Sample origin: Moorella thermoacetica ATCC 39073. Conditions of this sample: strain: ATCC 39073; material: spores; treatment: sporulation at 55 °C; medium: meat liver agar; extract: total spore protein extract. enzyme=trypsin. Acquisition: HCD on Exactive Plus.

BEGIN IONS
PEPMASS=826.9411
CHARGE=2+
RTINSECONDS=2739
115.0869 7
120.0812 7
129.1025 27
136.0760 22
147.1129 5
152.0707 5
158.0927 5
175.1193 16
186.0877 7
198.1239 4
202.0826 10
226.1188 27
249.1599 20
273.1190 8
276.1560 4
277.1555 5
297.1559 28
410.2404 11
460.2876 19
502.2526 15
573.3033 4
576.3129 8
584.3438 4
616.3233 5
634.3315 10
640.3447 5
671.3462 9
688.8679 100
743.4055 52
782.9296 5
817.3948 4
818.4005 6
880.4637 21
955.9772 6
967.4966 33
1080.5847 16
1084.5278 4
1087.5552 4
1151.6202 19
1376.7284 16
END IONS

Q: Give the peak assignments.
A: y1 (175.12) | y4 (460.29) | y7 (743.41) | y8 (880.46) | y9 (967.50) | y10 (1080.58) | y11 (1151.62) | y11²⁺ (576.31) | y12²⁺ (640.34) | y13 (1376.73) | y13²⁺ (688.87) | b2 (277.16) | b5 (573.30) | y1-NH3 (158.09) | a2 (249.16) | int PQ-CO (198.12) | int PQ (226.12) | int PQA (297.16) | int LPQA (410.24) | int PQALSH (634.33) | Imm-Y (136.08)

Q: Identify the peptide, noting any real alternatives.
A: {"YLPQALSHPADLTAR": "99%"}

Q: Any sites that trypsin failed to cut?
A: None.